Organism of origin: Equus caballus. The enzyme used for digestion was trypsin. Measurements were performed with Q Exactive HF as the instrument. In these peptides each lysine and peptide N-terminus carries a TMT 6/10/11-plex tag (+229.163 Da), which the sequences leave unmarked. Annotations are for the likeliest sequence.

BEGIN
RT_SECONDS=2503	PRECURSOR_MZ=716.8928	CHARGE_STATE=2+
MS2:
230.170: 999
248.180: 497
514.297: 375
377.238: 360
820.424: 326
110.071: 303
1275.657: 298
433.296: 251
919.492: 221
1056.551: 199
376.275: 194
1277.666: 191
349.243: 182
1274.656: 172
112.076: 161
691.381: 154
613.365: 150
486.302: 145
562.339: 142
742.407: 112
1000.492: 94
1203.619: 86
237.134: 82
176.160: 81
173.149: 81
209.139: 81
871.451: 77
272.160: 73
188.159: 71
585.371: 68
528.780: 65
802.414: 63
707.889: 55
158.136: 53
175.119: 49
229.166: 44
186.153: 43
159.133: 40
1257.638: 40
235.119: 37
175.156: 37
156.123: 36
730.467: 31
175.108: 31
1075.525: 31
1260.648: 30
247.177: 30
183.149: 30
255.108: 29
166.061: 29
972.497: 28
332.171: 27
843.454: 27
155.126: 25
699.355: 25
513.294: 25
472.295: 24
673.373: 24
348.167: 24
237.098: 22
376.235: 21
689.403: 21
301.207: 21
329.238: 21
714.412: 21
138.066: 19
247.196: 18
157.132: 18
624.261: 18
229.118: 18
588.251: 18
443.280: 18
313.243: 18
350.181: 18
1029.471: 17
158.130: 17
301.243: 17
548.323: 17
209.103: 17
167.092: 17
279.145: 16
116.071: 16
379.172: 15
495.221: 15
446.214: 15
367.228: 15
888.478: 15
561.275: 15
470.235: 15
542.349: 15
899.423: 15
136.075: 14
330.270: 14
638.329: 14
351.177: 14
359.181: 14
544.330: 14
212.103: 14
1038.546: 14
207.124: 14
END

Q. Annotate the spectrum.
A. 230.17 is tag ion | 514.30 is b(2) | 377.24 is b(1) | 820.42 is y(5) | 110.07 is imm H | 433.30 is y(2) | 919.49 is y(6) | 1056.55 is y(7) | 376.28 is y(1) | 349.24 is a(1) | 691.38 is y(4) | 613.37 is b(3) | 486.30 is a(2) | 562.34 is y(3) | 742.41 is b(4) | 1000.49 is b(6) | 237.13 is internal HV | 209.14 is internal HV-CO | 871.45 is b(5) | 585.37 is a(3) | 528.78 is y(7)++ | 802.41 is y(5)-H2O | 707.89 is prec-H2O++ | 972.50 is a(6) | 843.45 is a(5) | 673.37 is y(4)-H2O | 714.41 is a(4) | 229.12 is internal VE | 495.22 is internal HVEE | 544.33 is y(3)-H2O | 1038.55 is y(7)-H2O

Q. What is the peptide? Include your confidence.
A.
  FHVEEEGK - 0.99

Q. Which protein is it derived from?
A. Phosphoglycerate kinase 1 (PGK1, P00559), residues 124 to 131; the same sequence is also encoded elsewhere (other genes: 2).

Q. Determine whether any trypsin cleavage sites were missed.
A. No missed sites.

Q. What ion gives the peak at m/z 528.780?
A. You are looking at y(7)++ at m/z 528.780, which corresponds to the last 7 residues (HVEEEGK), charge 2+.